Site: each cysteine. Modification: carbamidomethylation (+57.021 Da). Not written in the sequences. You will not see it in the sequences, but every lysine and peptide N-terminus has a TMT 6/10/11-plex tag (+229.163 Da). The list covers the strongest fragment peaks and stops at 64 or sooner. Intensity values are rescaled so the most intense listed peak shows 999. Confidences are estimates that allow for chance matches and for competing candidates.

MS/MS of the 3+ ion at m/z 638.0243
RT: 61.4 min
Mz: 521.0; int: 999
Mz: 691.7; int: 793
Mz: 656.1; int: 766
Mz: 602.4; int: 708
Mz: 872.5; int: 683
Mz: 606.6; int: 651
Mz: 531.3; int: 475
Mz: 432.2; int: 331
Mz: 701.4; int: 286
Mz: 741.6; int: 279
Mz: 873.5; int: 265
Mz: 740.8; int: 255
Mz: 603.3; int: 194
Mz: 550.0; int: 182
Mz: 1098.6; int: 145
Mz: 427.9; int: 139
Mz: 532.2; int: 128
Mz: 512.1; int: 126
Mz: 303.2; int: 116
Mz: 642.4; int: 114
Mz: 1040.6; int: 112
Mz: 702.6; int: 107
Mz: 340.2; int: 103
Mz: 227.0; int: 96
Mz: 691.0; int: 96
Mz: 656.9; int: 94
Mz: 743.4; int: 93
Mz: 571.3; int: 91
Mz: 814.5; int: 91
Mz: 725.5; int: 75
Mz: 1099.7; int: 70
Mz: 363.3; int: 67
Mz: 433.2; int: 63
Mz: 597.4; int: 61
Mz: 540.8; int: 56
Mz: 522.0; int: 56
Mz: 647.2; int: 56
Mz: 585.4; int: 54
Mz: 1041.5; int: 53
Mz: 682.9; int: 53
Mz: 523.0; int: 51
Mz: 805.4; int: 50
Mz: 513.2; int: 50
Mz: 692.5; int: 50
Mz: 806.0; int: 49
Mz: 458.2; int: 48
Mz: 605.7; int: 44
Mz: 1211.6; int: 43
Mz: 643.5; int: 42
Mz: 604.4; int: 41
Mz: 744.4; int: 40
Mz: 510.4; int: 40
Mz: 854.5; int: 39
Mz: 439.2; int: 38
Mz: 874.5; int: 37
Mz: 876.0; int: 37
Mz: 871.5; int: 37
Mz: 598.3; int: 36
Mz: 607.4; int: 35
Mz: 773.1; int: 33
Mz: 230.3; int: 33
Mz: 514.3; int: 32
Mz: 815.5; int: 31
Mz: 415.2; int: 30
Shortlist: {"IDLATEPELVAVEQR": 0.99}
Theoretical neutral mass: 1911.0516 Da | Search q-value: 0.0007 | Protein: CobW C-terminal domain-containing protein (PECAL_6P10710, A0A8J2T061) | Taxon: Pelagomonas calceolata | Measured neutral mass: 1911.051 Da | Order not fixed by the main ion series: I1-D2, P7-E8, Q14-R15
Ions assigned: {"303.2": "y2", "432.2": "y3", "531.3": "y4", "602.4": "y5", "701.4": "y6", "814.5": "y7", "1040.6": "y9", "521.0": "y9²⁺", "458.2": "b2", "571.3": "b3", "642.4": "b4", "743.4": "b5", "872.5": "b6", "1098.6": "b8", "550.0": "b8²⁺", "1211.6": "b9", "606.6": "b9²⁺", "656.1": "b10²⁺", "691.7": "b11²⁺", "740.8": "b12²⁺", "805.4": "b13²⁺", "415.2": "y3-NH3", "725.5": "b5-H2O", "854.5": "b6-H2O", "540.8": "b8-H2O²⁺", "597.4": "b9-H2O²⁺", "433.2": "y3 13C", "532.2": "y4 13C", "603.3": "y5 13C", "643.5": "b4 13C", "702.6": "y6 13C", "744.4": "b5 13C", "815.5": "y7 13C", "873.5": "b6 13C", "1041.5": "y9 13C", "1099.7": "b8 13C"}

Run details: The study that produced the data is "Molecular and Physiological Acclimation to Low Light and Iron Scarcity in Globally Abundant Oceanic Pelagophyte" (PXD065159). The sample under study is from Pelagomonas calceolata. Cell pellets lysed, proteins reduced, alkylated, trypsin digested, C18 desalted, TMT10plex labelled with pooled reference channels, five sets fractionated by high-pH C18 and analysed on an LTQ Orbitrap Velos. Experimental condition: strain: CCMP1756; material: cells; medium: Aquil synthetic seawater; mixed conditions: iron replete, deplete and resupply at high and low light, day and night, plus pooled reference; fraction: 3. Enzyme used for proteolysis: trypsin. The peptide ions were fragmented by CID; the mass spectrometer was LTQ Orbitrap Velos. MS2 resolution: low (0.5 m/z tolerance).